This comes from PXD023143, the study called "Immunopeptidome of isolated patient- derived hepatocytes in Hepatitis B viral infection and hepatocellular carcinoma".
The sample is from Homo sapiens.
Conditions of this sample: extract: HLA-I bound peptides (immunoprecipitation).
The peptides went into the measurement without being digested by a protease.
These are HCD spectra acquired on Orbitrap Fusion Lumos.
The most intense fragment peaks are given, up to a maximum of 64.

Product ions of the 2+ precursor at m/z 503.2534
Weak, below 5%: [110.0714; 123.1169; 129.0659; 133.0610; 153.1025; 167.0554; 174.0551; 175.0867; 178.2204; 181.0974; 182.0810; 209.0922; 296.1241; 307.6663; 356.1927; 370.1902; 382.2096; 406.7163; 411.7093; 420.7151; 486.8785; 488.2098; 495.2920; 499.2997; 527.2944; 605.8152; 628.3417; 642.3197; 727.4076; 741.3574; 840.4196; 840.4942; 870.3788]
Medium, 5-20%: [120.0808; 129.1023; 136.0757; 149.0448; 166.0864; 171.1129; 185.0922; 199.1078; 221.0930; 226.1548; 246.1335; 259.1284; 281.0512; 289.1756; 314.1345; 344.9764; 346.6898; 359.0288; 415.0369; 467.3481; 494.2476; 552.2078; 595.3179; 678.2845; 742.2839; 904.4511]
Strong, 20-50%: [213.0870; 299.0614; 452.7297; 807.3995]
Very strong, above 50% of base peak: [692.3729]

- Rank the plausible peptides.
    TPDPSRSVF [99%]

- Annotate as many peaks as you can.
  120.08 (imm. F) | 166.09 (y1) | 171.11 (a2) | 181.10 (b2-18) | 185.09 (internal-PS) | 199.11 (b2) | 213.09 (internal-PD) | 246.13 (y4-17^2+) | 296.12 (b3-18) | 314.13 (b3) | 346.69 (y6^2+) | 411.71 (b8-18^2+) | 420.72 (b8^2+) | 452.73 (y8^2+) | 494.25 (precursor-18^2+) | 527.29 (internal-PSRSV) | 595.32 (y5) | 692.37 (y6) | 741.36 (b7) | 807.40 (y7) | 840.42 (b8) | 904.45 (y8)

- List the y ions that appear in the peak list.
  y1, y5, y6, y7 and y8.

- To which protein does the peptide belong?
  Secernin-2 (SCRN2, Q96FV2), residues 308 to 316.

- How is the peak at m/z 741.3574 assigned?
  m/z 741.3574, ion b7, the first 7 residues (TPDPSRS), charge 1+.

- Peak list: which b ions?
  b2, b3, b7 and b8.